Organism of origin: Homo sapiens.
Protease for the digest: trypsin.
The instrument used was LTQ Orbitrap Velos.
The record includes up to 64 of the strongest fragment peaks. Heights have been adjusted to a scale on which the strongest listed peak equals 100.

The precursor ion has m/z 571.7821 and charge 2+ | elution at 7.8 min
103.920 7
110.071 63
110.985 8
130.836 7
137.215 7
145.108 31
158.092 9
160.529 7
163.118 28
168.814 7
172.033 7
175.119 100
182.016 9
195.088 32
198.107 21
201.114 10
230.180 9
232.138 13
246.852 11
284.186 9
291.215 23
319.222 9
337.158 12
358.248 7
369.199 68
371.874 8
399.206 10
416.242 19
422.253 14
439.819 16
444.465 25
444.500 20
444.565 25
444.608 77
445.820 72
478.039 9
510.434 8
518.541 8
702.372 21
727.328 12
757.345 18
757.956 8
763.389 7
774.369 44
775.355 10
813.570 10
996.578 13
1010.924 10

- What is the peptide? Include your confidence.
  [iTRAQ4plex]-RDWGDHGR
Conf.: 98%
Other possibilities: none

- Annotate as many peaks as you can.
  110.07: imm(H), 145.11: cleaved tag, 158.09: y1-17, 175.12: y1, 232.14: y2, 369.20: y3, 399.21: b2-17, 416.24: b2, 727.33: y6, 757.35: b5-17, 774.37: b5

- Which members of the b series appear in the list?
  b2 and b5.

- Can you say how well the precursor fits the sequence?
  That is an error of -0.2 ppm, since the calculated m/z is 571.7822.